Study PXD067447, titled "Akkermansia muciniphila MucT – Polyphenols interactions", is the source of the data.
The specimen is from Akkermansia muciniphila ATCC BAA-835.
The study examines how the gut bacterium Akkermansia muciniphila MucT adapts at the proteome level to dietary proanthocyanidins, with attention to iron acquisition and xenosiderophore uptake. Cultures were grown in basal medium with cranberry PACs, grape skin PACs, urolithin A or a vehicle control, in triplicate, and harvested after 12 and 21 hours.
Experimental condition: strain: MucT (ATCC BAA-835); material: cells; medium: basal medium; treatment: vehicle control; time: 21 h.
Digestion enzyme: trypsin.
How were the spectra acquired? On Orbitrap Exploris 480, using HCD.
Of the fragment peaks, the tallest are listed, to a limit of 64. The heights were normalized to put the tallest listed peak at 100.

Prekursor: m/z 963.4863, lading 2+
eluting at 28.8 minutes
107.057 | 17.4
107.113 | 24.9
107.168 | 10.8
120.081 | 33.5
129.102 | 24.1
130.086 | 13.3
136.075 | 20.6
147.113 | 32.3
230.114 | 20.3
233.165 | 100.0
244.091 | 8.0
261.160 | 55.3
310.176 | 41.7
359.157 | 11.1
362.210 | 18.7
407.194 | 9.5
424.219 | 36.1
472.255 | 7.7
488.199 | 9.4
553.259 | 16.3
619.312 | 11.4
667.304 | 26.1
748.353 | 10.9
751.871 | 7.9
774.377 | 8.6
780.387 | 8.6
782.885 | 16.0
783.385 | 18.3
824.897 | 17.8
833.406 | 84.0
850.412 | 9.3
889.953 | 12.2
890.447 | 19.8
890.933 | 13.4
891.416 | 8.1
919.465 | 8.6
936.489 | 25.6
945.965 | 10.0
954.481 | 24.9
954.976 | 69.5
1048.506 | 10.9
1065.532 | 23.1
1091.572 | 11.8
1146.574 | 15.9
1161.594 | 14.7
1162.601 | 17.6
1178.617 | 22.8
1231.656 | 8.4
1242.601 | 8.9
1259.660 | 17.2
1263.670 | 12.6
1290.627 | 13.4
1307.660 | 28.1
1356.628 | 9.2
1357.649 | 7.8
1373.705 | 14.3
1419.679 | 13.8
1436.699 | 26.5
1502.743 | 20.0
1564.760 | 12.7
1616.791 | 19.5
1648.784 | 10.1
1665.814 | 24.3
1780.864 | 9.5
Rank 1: FITQEEIERINENYK (firm, 99%)
Bonds covered: 14 of 14; Species: Akkermansia muciniphila; Neutral mass: 1924.958 Da
Labelled peaks:
107.057 | 17.4 n/a
107.113 | 24.9 n/a
107.168 | 10.8 n/a
120.081 | 33.5 imm(F)
129.102 | 24.1 y1-H2O
130.086 | 13.3 y1-NH3
136.075 | 20.6 imm(Y)
147.113 | 32.3 y1
230.114 | 20.3 internal TQ
233.165 | 100.0 a2
244.091 | 8.0 internal NE
261.160 | 55.3 b2
310.176 | 41.7 y2
359.157 | 11.1 internal TQE
362.210 | 18.7 b3
407.194 | 9.5 y3-NH3
424.219 | 36.1 y3
472.255 | 7.7 b4-H2O
488.199 | 9.4 internal TQEE
553.259 | 16.3 y4
619.312 | 11.4 b5
667.304 | 26.1 y5
748.353 | 10.9 b6
751.871 | 7.9 b12^2
774.377 | 8.6 y12-NH3^2
780.387 | 8.6 y6
782.885 | 16.0 y12^2
783.385 | 18.3 y12^2 isotope
824.897 | 17.8 y13-NH3^2
833.406 | 84.0 y13^2
850.412 | 9.3 n/a
889.953 | 12.2 y14^2
890.447 | 19.8 y14^2 isotope
890.933 | 13.4 n/a
891.416 | 8.1 n/a
919.465 | 8.6 y7-NH3
936.489 | 25.6 y7
945.965 | 10.0 n/a
954.481 | 24.9 p-H2O^2
954.976 | 69.5 p-NH3^2
1048.506 | 10.9 y8-NH3
1065.532 | 23.1 y8
1091.572 | 11.8 n/a
1146.574 | 15.9 b9
1161.594 | 14.7 y9-NH3
1162.601 | 17.6 y9-NH3 isotope
1178.617 | 22.8 y9
1231.656 | 8.4 n/a
1242.601 | 8.9 n/a
1259.660 | 17.2 b10
1263.670 | 12.6 n/a
1290.627 | 13.4 y10-NH3
1307.660 | 28.1 y10
1356.628 | 9.2 n/a
1357.649 | 7.8 n/a
1373.705 | 14.3 b11
1419.679 | 13.8 y11-NH3
1436.699 | 26.5 y11
1502.743 | 20.0 b12
1564.760 | 12.7 y12
1616.791 | 19.5 b13
1648.784 | 10.1 y13-NH3
1665.814 | 24.3 y13
1780.864 | 9.5 n/a